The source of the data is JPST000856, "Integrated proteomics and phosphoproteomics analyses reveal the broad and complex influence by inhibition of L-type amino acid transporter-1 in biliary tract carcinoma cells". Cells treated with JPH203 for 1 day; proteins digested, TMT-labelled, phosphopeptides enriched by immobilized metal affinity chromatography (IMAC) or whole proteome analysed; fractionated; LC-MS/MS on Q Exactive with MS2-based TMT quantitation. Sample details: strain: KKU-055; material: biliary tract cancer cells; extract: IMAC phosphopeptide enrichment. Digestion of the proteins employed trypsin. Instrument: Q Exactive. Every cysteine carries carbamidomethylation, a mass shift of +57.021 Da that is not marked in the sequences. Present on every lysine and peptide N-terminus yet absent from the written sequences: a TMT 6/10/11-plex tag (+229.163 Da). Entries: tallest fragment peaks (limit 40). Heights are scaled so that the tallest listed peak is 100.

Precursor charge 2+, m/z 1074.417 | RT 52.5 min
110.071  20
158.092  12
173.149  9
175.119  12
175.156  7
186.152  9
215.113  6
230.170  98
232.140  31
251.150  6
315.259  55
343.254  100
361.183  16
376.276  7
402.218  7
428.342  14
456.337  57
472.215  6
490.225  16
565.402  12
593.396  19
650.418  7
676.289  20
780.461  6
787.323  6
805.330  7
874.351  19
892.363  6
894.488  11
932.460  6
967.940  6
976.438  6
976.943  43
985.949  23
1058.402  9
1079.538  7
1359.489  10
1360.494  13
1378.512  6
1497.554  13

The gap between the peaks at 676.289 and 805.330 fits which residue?
A residue mass of 129.043, that of glutamate (E), matches the observed gap of 129.041.

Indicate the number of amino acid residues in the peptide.
16 amino acid residues.

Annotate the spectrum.
175.119	y1 +R
232.140	y2 +G
361.183	y3 +E
490.225	y4 +E
676.289	y6 +GE
805.330	y7 +E
343.254	b1 +L
456.337	b2 +I
593.396	b3 +H
650.418	b4 +G
894.488	b6 +ED
158.092	y1-NH3
215.113	y2-NH3
472.215	y4-H2O
787.323	y7-H2O
874.351	y8-H3PO4
315.259	a1
428.342	a2
565.402	a3
251.150	internal IH
110.071	imm H
230.170	cleaved tag

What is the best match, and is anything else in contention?
LIHGEDS[Phospho]DS[Phospho]EGEEEGR
Conf.: high
Alternatives: none in contention

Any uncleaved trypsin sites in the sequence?
Count: 0.

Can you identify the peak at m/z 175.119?
m/z: 175.119 | Ion: y1 | Description: the last residue (R), charge 1+

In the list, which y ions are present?
y1, y2, y3, y4, y6 and y7.

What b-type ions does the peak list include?
b1, b2, b3, b4 and b6.